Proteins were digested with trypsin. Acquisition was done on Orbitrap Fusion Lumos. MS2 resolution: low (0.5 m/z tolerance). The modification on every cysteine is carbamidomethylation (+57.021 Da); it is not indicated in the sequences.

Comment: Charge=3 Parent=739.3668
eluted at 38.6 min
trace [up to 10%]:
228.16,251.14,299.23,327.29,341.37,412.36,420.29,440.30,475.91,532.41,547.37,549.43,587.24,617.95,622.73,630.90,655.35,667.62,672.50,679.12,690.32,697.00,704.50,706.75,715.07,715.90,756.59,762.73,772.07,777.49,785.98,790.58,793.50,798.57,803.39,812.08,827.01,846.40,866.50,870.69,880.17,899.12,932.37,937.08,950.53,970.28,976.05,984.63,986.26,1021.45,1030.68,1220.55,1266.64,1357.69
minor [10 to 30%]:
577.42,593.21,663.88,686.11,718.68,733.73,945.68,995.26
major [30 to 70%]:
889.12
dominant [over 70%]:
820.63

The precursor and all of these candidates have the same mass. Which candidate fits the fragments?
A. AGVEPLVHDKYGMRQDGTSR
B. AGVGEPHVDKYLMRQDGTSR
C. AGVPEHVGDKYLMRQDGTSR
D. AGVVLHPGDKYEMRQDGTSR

Choose D, AGVVLHPGDKYEMRQDGTSR. Matched b and y ions per candidate: 10 for A, 11 for B, 12 for C and 18 for D.

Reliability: secure
Fragment annotation: 228.16 [b3+], 299.23 [a4+], 327.29 [b4+], 412.36 [a5+], 420.29 [y4+], 440.30 [b5+], 475.91 [y8++], 547.37 [y14+++], 549.43 [a6+], 577.42 [b6+], 593.21 [y15+++], 630.90 [y16+++], 663.88 [y17+++], 686.11 [y11++], 697.00 [y18+++], 715.90 [y19+++], 733.73 [parent-H2O+++], 772.07 [y13++], 820.63 [y14++], 846.40 [b9+], 889.12 [y15++], 899.12 [b16++], 945.68 [y16++], 995.26 [y17++], 1266.64 [b12+]